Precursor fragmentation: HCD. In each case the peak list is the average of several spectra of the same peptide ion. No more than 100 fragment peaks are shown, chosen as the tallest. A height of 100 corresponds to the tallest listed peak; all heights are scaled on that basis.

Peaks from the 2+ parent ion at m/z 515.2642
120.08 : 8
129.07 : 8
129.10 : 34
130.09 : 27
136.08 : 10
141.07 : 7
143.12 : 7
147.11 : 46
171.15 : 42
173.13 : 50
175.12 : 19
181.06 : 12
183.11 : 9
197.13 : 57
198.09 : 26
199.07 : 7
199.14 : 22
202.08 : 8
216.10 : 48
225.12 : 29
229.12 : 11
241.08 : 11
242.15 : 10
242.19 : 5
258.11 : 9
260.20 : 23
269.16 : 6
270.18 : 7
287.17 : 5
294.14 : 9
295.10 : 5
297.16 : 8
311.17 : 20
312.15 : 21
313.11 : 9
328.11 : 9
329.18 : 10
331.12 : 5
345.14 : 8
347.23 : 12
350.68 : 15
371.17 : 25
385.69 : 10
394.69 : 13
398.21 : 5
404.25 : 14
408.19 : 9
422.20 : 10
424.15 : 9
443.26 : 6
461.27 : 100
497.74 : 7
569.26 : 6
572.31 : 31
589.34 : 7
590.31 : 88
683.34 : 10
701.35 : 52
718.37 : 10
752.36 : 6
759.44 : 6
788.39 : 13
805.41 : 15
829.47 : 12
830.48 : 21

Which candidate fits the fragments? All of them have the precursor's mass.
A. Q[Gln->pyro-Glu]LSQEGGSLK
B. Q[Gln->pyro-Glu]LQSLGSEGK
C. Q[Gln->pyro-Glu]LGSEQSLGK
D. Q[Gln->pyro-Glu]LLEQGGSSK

The answer is A. Number of matched b and y ions: 11 for A, 4 for B, 4 for C and 3 for D.

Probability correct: 99%
Matched peaks: y1-H2O at 129.10, y1-NH3 at 130.09, y1 at 147.11, a2 at 197.13, int SQ-H2O at 198.09, int GGS at 202.08, int SQ at 216.10, b2 at 225.12, y2-H2O at 242.19, int QE at 258.11, y2 at 260.20, b3-H2O at 294.14, int LSQ-H2O at 311.17, b3 at 312.15, int LSQ at 329.18, int EGGS at 331.12, int SQE at 345.14, y3 at 347.23, y7-H2O(2+) at 350.68, y8-NH3(2+) at 394.69, y4 at 404.25, b4-H2O at 422.20, y5-H2O at 443.26, y5 at 461.27, b5 at 569.26, y6-H2O at 572.31, y6 at 590.31, y7-NH3 at 701.35, y7 at 718.37, y8-NH3 at 788.39, y8 at 805.41